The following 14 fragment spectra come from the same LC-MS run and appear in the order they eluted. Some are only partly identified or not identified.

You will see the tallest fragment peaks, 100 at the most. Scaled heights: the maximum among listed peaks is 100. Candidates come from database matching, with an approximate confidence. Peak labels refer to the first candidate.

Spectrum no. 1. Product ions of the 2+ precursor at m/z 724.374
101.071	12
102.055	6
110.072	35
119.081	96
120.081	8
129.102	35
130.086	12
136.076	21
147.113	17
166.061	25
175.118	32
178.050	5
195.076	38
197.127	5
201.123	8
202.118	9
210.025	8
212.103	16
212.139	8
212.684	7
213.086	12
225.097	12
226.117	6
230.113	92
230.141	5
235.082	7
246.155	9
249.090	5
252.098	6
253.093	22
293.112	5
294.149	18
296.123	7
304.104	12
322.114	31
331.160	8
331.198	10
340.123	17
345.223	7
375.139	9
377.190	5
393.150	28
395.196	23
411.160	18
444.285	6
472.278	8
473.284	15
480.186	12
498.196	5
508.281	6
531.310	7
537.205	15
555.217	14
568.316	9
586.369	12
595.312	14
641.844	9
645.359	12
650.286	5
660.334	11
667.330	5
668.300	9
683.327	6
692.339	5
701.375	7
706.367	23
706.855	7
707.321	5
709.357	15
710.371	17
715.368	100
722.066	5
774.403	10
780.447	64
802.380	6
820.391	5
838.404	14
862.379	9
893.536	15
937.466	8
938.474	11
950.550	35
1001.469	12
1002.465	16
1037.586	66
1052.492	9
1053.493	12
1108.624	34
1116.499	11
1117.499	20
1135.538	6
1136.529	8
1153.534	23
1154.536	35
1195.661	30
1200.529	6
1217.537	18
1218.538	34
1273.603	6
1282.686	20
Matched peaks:
715.37: precursor-H2O++
1037.59: y10
780.45: y7
110.07: imm(H)
950.55: y9
1108.62: y11
175.12: y1
322.11: b3-H2O
1195.66: y12
393.15: b4-H2O
166.06: b1
253.09: b2
1282.69: y13
411.16: b4
340.12: b3
893.54: y8
473.28: y4
537.21: b6-H2O
555.22: b6
225.10: a2
480.19: b5-H2O
586.37: y5
101.07: imm(Q)
862.38: b9
246.16: y2
668.30: b7
641.84: y13++
345.22: y3
235.08: b2-H2O
498.20: b5
707.32: b8-H2O
650.29: b7-H2O
Sequence: [+27.9949]-HSSASGIGHIQVAR
Reliability: fairly high, 90%
Runners-up: n/a
Modifications: formylation on the N-terminus
Cleavages seen: 12 of 13
Measured neutral mass: 1446.733 Da
Order not shown by the fragments: G8-H9

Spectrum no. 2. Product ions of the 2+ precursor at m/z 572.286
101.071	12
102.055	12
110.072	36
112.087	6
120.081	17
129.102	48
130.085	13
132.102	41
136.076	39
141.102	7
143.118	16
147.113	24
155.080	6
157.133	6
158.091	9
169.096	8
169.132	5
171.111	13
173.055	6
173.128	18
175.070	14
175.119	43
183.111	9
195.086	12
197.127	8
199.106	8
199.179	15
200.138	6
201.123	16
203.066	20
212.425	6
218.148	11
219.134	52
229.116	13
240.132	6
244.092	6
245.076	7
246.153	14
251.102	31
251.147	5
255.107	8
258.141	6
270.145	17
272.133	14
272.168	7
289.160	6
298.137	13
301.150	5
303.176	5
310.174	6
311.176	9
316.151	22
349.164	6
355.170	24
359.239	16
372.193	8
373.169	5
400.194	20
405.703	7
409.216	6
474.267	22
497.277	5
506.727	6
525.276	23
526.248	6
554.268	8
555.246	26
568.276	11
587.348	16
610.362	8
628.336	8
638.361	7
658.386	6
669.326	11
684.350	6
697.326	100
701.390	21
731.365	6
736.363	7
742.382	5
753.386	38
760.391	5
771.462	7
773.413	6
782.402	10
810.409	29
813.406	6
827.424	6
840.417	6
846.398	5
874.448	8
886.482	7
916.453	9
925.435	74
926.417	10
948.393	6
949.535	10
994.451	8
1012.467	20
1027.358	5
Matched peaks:
697.33: b7
925.44: b9
219.13: y2
132.10: y1
810.41: b8
316.15: y3-H2O
1012.47: b10
400.19: b4
201.12: y2-H2O
298.14: int PAE
102.06: imm(E)
568.28: b6
669.33: a7
994.45: b10-H2O
405.70: b8++
349.16: b7++
173.06: b2
526.25: int PAEID
244.09: b3
112.09: imm(R-NH3)
Sequence: GDARPAEIDSL
Reliability: high, 99%
Runners-up: n/a
Modifications: none
Cleavages seen: 8 of 10
Measured neutral mass: 1142.557 Da
Order not shown by the fragments: G1-D2, P5-A6

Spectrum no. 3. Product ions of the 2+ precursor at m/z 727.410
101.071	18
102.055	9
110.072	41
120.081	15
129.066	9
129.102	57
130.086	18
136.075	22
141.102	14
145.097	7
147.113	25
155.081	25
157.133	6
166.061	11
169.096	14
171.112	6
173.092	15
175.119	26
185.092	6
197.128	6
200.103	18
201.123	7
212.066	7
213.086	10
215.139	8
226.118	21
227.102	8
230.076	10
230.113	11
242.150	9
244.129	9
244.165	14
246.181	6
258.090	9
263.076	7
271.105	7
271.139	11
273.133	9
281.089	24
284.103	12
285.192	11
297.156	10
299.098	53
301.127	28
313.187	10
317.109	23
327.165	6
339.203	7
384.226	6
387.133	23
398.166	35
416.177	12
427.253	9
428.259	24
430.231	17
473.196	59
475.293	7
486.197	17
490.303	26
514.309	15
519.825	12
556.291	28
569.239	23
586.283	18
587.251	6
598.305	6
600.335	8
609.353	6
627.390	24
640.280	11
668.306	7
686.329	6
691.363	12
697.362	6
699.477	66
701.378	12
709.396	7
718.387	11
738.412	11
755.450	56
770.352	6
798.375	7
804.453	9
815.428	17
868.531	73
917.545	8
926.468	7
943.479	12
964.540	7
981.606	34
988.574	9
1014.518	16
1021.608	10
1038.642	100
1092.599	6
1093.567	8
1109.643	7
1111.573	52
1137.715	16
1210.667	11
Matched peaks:
1038.64: y9
868.53: y7
473.20: b5
129.10: y1-H2O
755.45: y6
299.10: b3-H2O
398.17: b4-H2O
981.61: y8
147.11: y1
627.39: y5
317.11: b3
226.12: int SVG-H2O
130.09: y1-NH3
101.07: imm(Q)
586.28: b6
1137.72: y10
514.31: y4
244.17: y2
519.83: y9++
416.18: b4
1210.67: b11
230.08: b2
1021.61: y9-NH3
244.13: int SVG
212.07: b2-H2O
Sequence: [+27.9949]-NSSVGLIQLNRPK
Reliability: fairly high, 85%
Runners-up: n/a
Modifications: formylation on the N-terminus
Cleavages seen: 10 of 12
Measured neutral mass: 1452.805 Da
Order not shown by the fragments: N1-S2, N10-R11

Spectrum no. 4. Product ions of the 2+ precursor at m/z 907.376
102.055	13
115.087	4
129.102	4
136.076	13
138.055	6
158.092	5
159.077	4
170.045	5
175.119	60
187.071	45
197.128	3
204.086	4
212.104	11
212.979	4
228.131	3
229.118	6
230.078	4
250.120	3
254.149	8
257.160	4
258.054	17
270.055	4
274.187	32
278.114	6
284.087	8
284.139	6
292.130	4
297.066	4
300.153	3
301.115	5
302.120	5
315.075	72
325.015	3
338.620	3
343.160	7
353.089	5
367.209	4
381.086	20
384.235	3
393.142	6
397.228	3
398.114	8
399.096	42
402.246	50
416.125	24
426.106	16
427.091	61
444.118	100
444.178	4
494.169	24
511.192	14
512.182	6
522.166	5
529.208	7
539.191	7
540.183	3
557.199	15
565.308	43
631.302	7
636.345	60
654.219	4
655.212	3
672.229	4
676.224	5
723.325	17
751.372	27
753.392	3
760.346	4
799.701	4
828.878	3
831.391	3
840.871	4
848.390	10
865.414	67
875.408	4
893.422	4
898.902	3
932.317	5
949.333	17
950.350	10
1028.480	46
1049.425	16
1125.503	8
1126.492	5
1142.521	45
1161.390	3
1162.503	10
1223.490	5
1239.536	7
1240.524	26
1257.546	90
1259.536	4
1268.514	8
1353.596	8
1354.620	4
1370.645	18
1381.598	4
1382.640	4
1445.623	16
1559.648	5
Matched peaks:
444.12: b4
1257.55: y10
315.08: b3
865.41: y7
427.09: b4-NH3
175.12: y1
636.35: y5
402.25: y3
1028.48: y8
187.07: int GE
1142.52: y9
565.31: y4
274.19: y2
751.37: y6
1240.52: y10-NH3
416.13: a4
949.33: b8
258.05: b2
426.11: b4-H2O
557.20: b5
102.06: imm(E)
136.08: imm(Y)
848.39: y7-NH3
1125.50: y9-NH3
284.09: int N[-17.0265]GE
1353.60: y11-NH3
529.21: a5
539.19: b5-H2O
343.16: int IDN
1239.54: y10-H2O
278.11: int NY
393.14: int DNY
229.12: int ID
158.09: y1-NH3
301.12: int NDA
932.32: b8-NH3
230.08: int DN
292.13: int YQ
297.07: b3-H2O
257.16: y2-NH3
672.23: b6
654.22: b6-H2O
159.08: int GE-CO
300.15: int GEI
250.12: int NY-CO
384.24: y3-H2O
Sequence: C[+57.0215]N[-17.0265]GEIDNYNDAYQVR
Reliability: medium, 75%
Runners-up: n/a
Measured neutral mass: 1812.737 Da

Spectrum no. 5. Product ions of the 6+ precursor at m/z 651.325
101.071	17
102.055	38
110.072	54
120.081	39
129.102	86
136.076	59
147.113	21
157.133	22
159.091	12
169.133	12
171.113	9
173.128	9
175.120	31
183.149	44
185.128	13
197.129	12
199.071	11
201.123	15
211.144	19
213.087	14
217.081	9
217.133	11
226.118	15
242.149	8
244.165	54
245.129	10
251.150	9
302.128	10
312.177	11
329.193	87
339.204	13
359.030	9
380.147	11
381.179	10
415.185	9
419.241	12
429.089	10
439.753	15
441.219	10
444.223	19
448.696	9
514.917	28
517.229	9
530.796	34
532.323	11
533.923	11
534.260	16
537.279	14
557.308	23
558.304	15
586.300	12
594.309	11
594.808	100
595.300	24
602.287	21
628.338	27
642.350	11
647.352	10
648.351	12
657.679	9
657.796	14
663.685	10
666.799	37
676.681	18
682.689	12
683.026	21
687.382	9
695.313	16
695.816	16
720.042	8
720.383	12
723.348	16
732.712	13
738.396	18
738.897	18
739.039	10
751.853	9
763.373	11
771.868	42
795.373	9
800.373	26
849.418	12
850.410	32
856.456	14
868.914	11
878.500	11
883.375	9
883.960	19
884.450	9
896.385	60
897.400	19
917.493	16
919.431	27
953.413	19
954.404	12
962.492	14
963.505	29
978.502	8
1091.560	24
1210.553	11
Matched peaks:
896.39: y7
136.08: imm(Y)
110.07: imm(H)
771.87: y13++
120.08: imm(F)
102.06: a1
666.80: y11++
175.12: y1
514.92: y13+++
602.29: y10++
683.03: b18+++ 13C
723.35: y12++
917.49: b16++
856.46: b8-H2O
657.80: y11-H2O++
682.69: b18+++
312.18: y2
647.35: int PIEGLH
441.22: y3
517.23: y8++
448.70: y7++
Sequence: EGKPVYISLPH[+57.0215]FLHASPDVSEPIEGLHPNEDEHR
Reliability: very low, 15%
Runners-up: EGKPVYISLPHFLH[+57.0215]ASPDVSEPIEGLHPNEDEHR (very low, 15%)
Measured neutral mass: 3901.906 Da

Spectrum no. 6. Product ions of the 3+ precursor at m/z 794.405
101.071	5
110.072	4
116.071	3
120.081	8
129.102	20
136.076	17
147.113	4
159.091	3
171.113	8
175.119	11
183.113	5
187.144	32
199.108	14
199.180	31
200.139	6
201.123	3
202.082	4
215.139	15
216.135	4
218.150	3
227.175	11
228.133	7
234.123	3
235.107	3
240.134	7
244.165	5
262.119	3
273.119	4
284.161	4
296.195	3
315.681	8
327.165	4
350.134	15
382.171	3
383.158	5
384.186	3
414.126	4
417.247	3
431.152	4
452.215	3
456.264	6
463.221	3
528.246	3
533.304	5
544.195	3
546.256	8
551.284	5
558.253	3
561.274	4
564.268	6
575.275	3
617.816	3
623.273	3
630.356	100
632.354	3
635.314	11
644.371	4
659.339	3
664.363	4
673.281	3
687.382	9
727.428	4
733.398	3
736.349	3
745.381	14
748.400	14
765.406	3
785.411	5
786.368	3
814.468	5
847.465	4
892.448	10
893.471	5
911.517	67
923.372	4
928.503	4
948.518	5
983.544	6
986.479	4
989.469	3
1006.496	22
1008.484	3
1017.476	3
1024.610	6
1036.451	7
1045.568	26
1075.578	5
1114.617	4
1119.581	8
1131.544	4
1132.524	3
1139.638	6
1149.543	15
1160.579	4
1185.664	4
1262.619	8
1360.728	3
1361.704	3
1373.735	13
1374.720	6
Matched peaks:
630.36: y6
199.18: a2
1006.50: y9
136.08: imm(Y)
1149.54: b10
745.38: y7
227.18: b2
175.12: y1
892.45: y8
1119.58: y10
1262.62: b11
120.08: imm(F)
315.68: y6++
101.07: imm(Q)
533.30: y5
551.28: y10-H2O++
986.48: b9
575.28: b10++
1132.52: b10-NH3
989.47: y9-NH3
Sequence: IIN[+0.9840]GQKEDSYLLNFDPGTSIR
Reliability: fairly high, 95%
Runners-up: n/a
Modifications: deamidation on N3
Cleavages seen: 10 of 20
Measured neutral mass: 2380.193 Da
Order not shown by the fragments: N3-S9, G17-I20

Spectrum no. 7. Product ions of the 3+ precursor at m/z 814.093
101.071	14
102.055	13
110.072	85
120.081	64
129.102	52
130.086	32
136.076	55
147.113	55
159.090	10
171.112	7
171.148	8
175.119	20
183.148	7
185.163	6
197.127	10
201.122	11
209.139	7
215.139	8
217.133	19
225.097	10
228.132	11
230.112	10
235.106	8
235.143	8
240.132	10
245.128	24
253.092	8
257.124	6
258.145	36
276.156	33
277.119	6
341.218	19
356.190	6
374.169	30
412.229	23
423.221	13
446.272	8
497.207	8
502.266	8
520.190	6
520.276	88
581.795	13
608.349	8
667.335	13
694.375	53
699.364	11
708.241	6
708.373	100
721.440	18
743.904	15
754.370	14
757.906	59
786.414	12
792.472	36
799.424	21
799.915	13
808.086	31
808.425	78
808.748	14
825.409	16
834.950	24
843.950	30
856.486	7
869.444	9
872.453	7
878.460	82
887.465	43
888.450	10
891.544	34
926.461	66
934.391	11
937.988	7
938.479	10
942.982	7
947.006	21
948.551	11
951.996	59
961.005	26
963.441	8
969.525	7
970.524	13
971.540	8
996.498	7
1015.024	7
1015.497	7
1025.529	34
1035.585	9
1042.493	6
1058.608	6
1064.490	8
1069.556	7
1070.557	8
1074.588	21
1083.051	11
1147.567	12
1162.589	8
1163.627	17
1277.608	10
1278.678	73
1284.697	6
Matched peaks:
708.37: b13++
520.28: y4
110.07: imm(H)
878.46: b17-H2O++
808.43: b15++
1278.68: b12
926.46: y8
120.08: imm(F)
757.91: b14++
952.00: b18-H2O++
147.11: y1
129.10: y1-H2O
887.47: b17++
792.47: b7
258.15: y2-H2O
891.54: b8
1025.53: y9
276.16: y2
130.09: y1-NH3
808.09: precursor-H2O+++
843.95: b16++
374.17: int PFE
961.01: b18++
245.13: int FP
834.95: b16-H2O++
412.23: b3
799.42: b15-H2O++
341.22: int LAVG
217.13: int FP-CO
721.44: b6
825.41: y7
101.07: imm(Q)
754.37: y6
799.92: b15-NH3++
581.80: y10++
667.34: y5
423.22: y3
102.06: imm(E)
1147.57: b21++
228.13: a2
1083.05: b20++
201.12: int VT
699.36: b13-H2O++
948.55: b9
197.13: int PV
225.10: int DH-CO
1277.61: y11
1035.59: b10
446.27: b8++
235.11: int SF
502.27: y4-H2O
253.09: int DH
608.35: b5
1162.59: y10
1015.02: y19++
171.11: int AV
277.12: int FE
Sequence: [+27.9949]-NLRPVLAVGSQDHVTASFPFEK
Reliability: medium, 65%
Runners-up: n/a
Measured neutral mass: 2439.257 Da

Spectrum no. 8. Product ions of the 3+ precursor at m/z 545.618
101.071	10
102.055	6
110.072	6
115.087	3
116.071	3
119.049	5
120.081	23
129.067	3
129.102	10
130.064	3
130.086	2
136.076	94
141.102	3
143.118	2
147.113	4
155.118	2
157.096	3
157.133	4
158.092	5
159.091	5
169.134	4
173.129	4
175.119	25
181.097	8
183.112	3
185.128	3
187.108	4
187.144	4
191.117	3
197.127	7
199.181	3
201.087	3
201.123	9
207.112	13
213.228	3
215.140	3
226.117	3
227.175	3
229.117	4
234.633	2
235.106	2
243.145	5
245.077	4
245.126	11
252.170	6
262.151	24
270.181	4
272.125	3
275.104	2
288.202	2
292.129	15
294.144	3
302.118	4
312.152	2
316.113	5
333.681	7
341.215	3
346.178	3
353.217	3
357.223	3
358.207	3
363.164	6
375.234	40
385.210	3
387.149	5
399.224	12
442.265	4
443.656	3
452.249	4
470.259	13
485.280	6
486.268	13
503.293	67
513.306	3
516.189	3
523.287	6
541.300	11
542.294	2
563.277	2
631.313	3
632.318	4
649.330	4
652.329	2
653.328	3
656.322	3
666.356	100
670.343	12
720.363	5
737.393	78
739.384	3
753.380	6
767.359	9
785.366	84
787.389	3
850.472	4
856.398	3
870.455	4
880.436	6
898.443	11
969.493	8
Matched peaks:
666.36: y5
136.08: imm(Y)
785.37: b7
737.39: y6
503.29: y4
375.23: y3
175.12: y1
262.15: y2
292.13: int YQ
486.27: y4-NH3
207.11: int AY-CO
470.26: b4
670.34: b6
399.22: b3
541.30: b5
898.44: b8
245.13: y2-NH3
101.07: imm(Q)
129.10: a1
767.36: b7-H2O
201.12: int LS
969.49: b9
333.68: y5++
523.29: b5-H2O
485.28: y4-H2O
252.17: b2-H2O
102.06: imm(E)
363.16: int AYQ
880.44: b8-H2O
243.15: y4-H2O++
316.11: int AED
387.15: int AAED
720.36: y6-NH3
158.09: y1-NH3
173.13: int LS-CO
870.46: a8
157.13: int IA-CO
270.18: b2
442.27: a4
452.25: b4-H2O
229.12: int DI
245.08: int ED
850.47: y7
649.33: y5-NH3
358.21: y3-NH3
513.31: a5
183.11: int LS-H2O
272.13: int EAA
185.13: int IA
385.21: int LEAA
157.10: b1
201.09: int EA
357.22: y3-H2O
235.11: int AY
652.33: b6-H2O
Sequence: [+27.9949]-KLEAAEDIAYQLSR
Reliability: fairly high, 85%
Runners-up: n/a
Modifications: formylation on the N-terminus
Cleavages seen: 13 of 13
Measured neutral mass: 1633.832 Da
Order not shown by the fragments: none

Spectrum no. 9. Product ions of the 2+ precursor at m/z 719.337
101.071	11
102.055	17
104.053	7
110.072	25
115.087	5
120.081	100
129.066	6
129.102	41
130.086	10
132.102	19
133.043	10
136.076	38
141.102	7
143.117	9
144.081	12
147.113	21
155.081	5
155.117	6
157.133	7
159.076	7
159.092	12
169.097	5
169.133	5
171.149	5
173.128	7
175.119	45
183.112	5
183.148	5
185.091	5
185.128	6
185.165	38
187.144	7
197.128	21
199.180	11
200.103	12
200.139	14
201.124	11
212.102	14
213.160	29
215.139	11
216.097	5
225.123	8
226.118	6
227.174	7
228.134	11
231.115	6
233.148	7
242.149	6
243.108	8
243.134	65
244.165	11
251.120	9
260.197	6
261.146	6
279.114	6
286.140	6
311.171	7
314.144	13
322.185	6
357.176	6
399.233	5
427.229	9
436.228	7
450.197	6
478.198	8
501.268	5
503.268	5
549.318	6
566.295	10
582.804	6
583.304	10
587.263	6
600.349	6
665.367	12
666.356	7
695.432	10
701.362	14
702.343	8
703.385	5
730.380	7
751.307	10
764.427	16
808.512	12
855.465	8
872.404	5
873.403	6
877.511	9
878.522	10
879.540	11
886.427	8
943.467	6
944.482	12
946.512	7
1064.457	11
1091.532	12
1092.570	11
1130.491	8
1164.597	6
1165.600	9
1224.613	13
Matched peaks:
120.08: imm(F)
243.13: y2-H2O
132.10: y1
102.06: imm(E)
101.07: imm(Q)
1064.46: b10
751.31: b7
133.04: imm(C(cam))
478.20: b5
159.08: b2
943.47: y8-NH3
261.15: y2
450.20: a5
Sequence: ASDGFC[+57.0215]IAQNIEL
Reliability: medium, 75%
Runners-up: n/a
Measured neutral mass: 1436.659 Da

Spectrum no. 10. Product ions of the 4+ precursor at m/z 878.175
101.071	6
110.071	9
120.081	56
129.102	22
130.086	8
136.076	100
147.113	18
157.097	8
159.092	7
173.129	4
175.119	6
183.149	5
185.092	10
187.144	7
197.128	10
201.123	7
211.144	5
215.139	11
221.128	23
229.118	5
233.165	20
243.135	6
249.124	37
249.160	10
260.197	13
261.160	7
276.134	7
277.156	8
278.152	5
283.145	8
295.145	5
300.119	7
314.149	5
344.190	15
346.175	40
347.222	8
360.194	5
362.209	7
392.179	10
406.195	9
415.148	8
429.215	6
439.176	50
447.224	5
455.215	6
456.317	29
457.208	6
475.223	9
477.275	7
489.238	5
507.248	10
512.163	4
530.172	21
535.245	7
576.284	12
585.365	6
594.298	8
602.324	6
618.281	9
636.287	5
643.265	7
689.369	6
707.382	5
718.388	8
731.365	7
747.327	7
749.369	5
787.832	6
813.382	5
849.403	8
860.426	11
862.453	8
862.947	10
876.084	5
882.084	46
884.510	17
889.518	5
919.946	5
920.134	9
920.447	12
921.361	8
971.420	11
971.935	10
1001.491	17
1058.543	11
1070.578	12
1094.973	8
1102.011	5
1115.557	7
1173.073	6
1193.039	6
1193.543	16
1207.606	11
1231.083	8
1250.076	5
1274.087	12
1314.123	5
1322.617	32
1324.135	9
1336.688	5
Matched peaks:
136.08: imm(Y)
120.08: imm(F)
882.08: y22+++
346.18: b3-H2O
1322.62: y22++
456.32: y4
129.10: y1-H2O
530.17: int PSDDD
233.17: int FI-CO
147.11: y1
884.51: y8
1001.49: y16++
260.20: y2
1274.09: y21++
1070.58: y9
215.14: int LT[+27.9949]-CO
185.09: int PS
249.16: int YL-CO
862.95: y14++ 13C
197.13: int PV
392.18: int DIY
406.20: int YLT[+27.9949]
110.07: imm(H)
415.15: int PSDD
157.10: int PS-CO
718.39: y12++
277.16: int YL
130.09: y1-NH3
862.45: y14++
477.28: b4
300.12: int PSD
201.12: b2
159.09: imm(W)
261.16: int FI
1115.56: y18++
243.14: int LT[+27.9949]
585.37: y5
1173.07: y19++
455.22: int EEPV
211.14: int IP
229.12: int DI
183.15: int IP-CO
1314.12: y22-NH3++
919.95: y15++
1336.69: y11
173.13: a2
Sequence: LSYLT[+27.9949]FIPSDDDIYDC[+57.0215]KVEHWGLEEPVLK
Reliability: very low, 35%
Runners-up: n/a
Measured neutral mass: 3508.671 Da

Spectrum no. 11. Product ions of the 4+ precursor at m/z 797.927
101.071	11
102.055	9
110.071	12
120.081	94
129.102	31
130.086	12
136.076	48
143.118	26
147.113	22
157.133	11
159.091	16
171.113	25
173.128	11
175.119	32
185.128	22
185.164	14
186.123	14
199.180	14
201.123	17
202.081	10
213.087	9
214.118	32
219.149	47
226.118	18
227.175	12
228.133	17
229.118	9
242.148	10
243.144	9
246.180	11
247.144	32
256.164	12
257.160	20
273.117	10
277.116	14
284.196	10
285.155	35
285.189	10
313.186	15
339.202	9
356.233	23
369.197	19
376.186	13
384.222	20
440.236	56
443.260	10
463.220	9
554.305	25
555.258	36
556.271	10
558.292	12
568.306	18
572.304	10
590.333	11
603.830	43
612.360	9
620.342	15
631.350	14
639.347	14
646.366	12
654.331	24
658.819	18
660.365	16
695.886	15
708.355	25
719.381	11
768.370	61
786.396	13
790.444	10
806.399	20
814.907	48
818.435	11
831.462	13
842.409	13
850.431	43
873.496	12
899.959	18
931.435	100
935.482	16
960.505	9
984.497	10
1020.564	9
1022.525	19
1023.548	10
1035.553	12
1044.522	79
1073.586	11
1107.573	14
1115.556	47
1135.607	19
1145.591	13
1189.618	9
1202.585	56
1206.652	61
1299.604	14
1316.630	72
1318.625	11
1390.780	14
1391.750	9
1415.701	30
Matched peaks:
931.44: y8
120.08: imm(F)
1044.52: y9
1316.63: y12
768.37: y7
1206.65: b11
1202.59: y11
440.24: y4
136.08: imm(Y)
814.91: y16++
1115.56: y10
219.15: a2
850.43: y17++
603.83: b11++
555.26: y5
285.16: int VAGG
175.12: y1
214.12: int VN
247.14: b2
1415.70: y13
143.12: int IG-CO
171.11: int IG
708.36: y13++
654.33: y6
185.13: int LA
806.40: y16-NH3++
369.20: y3
1022.53: b9
1135.61: b10
658.82: y12++
568.31: b10++
899.96: y18++
201.12: int SI
228.13: int VAG
660.37: b12++
935.48: y19++
313.19: int VVN
695.89: b13++
186.12: int VN-CO
1299.60: y12-NH3
277.12: int FE
1390.78: b13
786.40: y15++
376.19: b3
110.07: imm(H)
256.16: int ALA
173.13: int SI-CO
818.44: b7
157.13: int LA-CO
790.44: a7
242.15: int GLA
273.12: int NSA
202.08: int NS
284.20: int LAV
443.26: int SIGK[+57.0215]
102.06: imm(E)
463.22: b4
1189.62: b11-NH3
243.14: int GK[+57.0215]
Sequence: VFESIGK[+57.0215]FGLALAVAGGVVNSALYNVDAGHR
Reliability: medium, 70%
Runners-up: n/a
Measured neutral mass: 3187.679 Da

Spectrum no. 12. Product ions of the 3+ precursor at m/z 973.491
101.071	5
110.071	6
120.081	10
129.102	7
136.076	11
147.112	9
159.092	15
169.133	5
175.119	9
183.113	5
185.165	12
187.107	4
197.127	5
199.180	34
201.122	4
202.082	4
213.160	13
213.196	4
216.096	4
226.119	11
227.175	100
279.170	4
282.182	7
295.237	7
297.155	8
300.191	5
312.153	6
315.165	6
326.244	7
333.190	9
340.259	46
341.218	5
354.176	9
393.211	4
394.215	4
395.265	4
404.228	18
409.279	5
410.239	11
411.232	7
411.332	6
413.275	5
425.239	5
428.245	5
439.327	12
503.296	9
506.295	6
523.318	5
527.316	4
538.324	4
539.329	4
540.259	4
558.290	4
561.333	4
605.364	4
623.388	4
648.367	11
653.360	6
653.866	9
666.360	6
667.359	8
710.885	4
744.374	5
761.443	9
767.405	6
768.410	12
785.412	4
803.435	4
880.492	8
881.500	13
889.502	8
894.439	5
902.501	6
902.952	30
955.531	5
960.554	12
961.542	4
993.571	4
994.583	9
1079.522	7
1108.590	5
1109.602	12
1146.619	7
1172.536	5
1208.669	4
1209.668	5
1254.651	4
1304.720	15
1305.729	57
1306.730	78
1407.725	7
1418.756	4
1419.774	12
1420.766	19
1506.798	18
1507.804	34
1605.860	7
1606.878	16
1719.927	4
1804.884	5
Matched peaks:
902.95: y17++
159.09: imm(W)
768.41: y14++
960.55: y9
648.37: y6
410.24: b4-H2O
120.08: imm(F)
175.12: y1
354.18: int PQQ
761.44: y7
297.16: b3-H2O
667.36: y12-NH3++
889.50: y8
1146.62: y10
282.18: int SVL-H2O
1407.73: y13
411.23: b4-NH3
1079.52: y20++
315.17: b3
300.19: int SVL
1804.88: y17
428.25: b4
744.37: b6-NH3
894.44: y17-NH3++
101.07: a1
561.33: y5
558.29: b5-NH3
216.10: b2
Sequence: QSVLFWPQQPN[+0.9840]GQGGFWAQLSTALTR
Reliability: fairly high, 85%
Runners-up: n/a
Modifications: deamidation on N11
Cleavages seen: 14 of 25
Measured neutral mass: 2917.451 Da
Order not shown by the fragments: Q1-S2, F5-W6, P7-Q9, P10-G12, G14-F16, T22-T25

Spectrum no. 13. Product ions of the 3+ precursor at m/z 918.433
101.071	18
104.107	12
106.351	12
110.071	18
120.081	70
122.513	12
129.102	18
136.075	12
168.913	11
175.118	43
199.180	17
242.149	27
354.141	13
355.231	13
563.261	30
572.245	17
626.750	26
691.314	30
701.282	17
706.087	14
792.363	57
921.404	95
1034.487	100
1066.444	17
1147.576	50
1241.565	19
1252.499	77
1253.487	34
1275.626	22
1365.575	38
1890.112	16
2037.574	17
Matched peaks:
1034.49: y8
921.40: y7
1252.50: b10
120.08: imm(F)
792.36: y6
1147.58: y9
175.12: y1
1365.58: b11
563.26: y4
691.31: y5
242.15: int LQ
626.75: b10++
1275.63: y10
101.07: imm(Q)
110.07: imm(H)
701.28: b6
572.25: b5
1066.44: b8
354.14: b3
355.23: int LLQ
Sequence: DTHAFEW[+31.9898]FADLLQLLETQMQER
Reliability: fairly high, 85%
Runners-up: n/a
Modifications: dioxidation on W7
Cleavages seen: 14 of 21
Measured neutral mass: 2752.277 Da
Order not shown by the fragments: D1-H3, A4-F5, W7-F8, A9-D10, M19-E21

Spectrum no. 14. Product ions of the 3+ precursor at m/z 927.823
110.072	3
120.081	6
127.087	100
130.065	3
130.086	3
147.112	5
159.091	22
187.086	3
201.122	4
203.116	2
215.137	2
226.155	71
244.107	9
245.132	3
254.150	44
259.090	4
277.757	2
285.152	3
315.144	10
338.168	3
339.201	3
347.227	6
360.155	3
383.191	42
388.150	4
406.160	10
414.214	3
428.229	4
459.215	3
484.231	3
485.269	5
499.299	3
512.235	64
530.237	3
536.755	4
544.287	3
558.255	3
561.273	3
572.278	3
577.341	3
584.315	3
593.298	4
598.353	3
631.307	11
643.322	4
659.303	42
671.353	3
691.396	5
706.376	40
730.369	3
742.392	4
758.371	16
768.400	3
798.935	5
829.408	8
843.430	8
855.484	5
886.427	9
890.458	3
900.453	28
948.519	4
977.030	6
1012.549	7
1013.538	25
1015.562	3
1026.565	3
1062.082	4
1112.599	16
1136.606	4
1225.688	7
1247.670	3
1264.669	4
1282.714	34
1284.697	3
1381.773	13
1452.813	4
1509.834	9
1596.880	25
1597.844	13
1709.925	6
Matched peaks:
127.09: a1
226.16: a2
512.24: b4
254.15: b2
659.30: b5
383.19: b3
706.38: y6
1282.71: y12
900.45: y8
1013.54: y9
1596.88: y16
159.09: imm(W)
758.37: b6
1112.60: y10
1381.77: y13
631.31: a5
406.16: int EEF
315.14: int AGW
1509.83: y15
244.11: int GW
886.43: b8
843.43: y7
829.41: b7
1012.55: y20++
1225.69: y11
120.08: imm(F)
347.23: y3
977.03: y19++
691.40: y13++
147.11: y1
855.48: y17++
798.94: y16++
1062.08: y21++
201.12: int IS
948.52: y18++
388.15: int EEF-H2O
259.09: int EE
428.23: int AGWI
1264.67: y24++
1452.81: y14
360.16: int PFD
110.07: imm(H)
130.09: y1-NH3
414.21: int VAGW
285.15: int GAVG
Sequence: [+57.0215]-PVEEFVAGWISGAVGLVLGHPFDTVK
Reliability: medium, 75%
Runners-up: n/a
Measured neutral mass: 2780.447 Da

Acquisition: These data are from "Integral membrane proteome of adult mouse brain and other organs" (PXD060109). The biological material was derived from Mus musculus. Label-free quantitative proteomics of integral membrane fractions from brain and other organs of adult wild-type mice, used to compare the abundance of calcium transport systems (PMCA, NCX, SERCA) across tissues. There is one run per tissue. Sample conditions: genotype: wild type; material: spleen; extract: integral membrane fraction (carbonate-extracted); time: adult. The sample was digested using trypsin.